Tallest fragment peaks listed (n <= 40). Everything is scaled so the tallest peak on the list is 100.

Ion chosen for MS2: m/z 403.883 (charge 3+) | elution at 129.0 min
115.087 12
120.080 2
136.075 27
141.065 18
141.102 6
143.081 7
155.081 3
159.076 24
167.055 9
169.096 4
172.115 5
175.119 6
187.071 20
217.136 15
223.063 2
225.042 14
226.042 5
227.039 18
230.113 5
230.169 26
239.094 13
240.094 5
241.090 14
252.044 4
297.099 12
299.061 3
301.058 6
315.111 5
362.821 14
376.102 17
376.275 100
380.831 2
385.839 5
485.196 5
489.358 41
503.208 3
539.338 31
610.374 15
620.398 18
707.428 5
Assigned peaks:
* 115.087 = a2
* 136.075 = Y immonium
* 143.081 = b2
* 230.113 = b3
* 230.169 = whole tag
* 376.275 = y1
* 485.196 = b6-H2O
* 503.208 = b6
* 539.338 = y2
* 610.374 = y3
* 707.428 = y4
Shortlist:
1) AASDTGPAYK[TMT6plex] (prob. 99%)
Molecular formula: C50[13C]4H85N12[15N]O18; Calculated mass: 1208.6240 Da; Explained intensity: 43%; Cleavages seen: 6 of 9; Order not fixed by the main ion series: D4-G6

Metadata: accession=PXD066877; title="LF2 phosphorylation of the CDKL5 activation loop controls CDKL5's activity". The origin of the sample is Chlamydomonas reinhardtii. Sample details: method: TMT 6-plex, Q Exactive Plus. The digest was prepared with trypsin. These are HCD spectra.